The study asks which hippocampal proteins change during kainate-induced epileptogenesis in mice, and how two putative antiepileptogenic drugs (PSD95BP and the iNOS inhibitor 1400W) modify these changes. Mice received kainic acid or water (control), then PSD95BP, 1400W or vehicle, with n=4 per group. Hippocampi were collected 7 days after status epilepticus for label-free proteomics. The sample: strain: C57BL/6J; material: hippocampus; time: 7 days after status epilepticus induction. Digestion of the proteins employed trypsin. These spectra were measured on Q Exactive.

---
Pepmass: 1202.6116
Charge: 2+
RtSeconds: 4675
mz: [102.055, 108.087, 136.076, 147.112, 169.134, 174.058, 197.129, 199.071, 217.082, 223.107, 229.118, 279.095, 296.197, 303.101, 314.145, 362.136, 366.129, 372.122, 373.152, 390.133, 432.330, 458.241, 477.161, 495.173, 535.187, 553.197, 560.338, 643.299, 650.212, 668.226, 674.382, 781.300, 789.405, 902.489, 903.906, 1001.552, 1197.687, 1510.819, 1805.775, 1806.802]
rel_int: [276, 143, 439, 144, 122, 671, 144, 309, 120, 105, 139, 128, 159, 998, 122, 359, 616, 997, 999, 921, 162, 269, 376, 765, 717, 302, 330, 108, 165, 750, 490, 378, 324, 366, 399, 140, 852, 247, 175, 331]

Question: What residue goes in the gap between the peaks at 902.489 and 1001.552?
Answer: They sit 99.063 apart, and that matches valine (V) (residue mass 99.068).

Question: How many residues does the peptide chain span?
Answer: 22 residues.

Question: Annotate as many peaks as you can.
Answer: 102.055: Imm-E, 136.076: Imm-Y, 147.112: y_1+, 169.134: int(PV-CO), 174.058: b_1+, 197.129: int(PV), 199.071: int(ES-H2O), 217.082: int(ES), 229.118: int(DI), 279.095: int(YD), 296.197: int(PVV), 303.101: b_2+, 314.145: int(ANQ), 362.136: a_3+, 366.129: int(SYD), 372.122: b_3-H2O+, 390.133: b_3+, 495.173: int(ESYD), 535.187: b_4-H2O+, 553.197: b_4+, 560.338: y_6+, 650.212: b_5-H2O+, 668.226: b_5+, 674.382: y_7+, 781.300: b_6+, 789.405: y_8+, 902.489: y_9+, 1001.552: y_10+, 1197.687: y_12+, 1510.819: y_15+

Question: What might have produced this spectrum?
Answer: [Acetyl]-MESYDIIANQPVVIDNGSGVIK
Confidence: 99%

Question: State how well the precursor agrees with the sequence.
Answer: With a calculated m/z of 1202.6069, the error comes to +3.9 ppm.

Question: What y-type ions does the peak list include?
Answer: y1, y6, y7, y8, y9, y10, y12 and y15.